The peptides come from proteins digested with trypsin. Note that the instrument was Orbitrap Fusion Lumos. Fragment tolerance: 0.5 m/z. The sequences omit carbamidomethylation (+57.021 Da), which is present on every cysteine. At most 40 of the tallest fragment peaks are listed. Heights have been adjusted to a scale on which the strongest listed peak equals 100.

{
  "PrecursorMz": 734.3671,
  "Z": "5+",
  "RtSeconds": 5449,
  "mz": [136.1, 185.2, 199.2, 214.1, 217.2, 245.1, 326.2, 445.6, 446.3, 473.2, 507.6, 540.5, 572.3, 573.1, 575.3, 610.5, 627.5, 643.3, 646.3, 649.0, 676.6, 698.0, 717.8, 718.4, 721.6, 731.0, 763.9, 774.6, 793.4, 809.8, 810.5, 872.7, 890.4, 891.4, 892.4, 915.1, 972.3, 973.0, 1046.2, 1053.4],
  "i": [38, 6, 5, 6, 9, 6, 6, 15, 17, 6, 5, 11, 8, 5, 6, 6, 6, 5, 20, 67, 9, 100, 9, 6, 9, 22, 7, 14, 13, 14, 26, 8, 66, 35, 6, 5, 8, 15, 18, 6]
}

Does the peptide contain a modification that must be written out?
Yes, modified as follows: oxidation on M8 and oxidation on M18.

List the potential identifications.
RGQDDAIM(ox)EQHHIAPIDM(ox)VVVNLYPFAETVAR
Match probability: 99%

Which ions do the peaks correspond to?
ion	m/z
b(18)^3+	698.0
b(17)^3+	649.0
y(8)	890.4
imm Y	136.1
y(8) 13C	891.4
y(6)	646.3
b(18)^2+	1046.2
y(4)	446.3
y(8)^2+	445.6
b(13)^2+	774.6
b(14)^2+	809.8
y(7)	793.4
b(12)^2+	717.8
b(17)^2+	972.3
b(5)	572.3
y(5)	575.3
y(9)	1053.4
b(2)	214.1
b(6)	643.3
b(16)^2+	915.1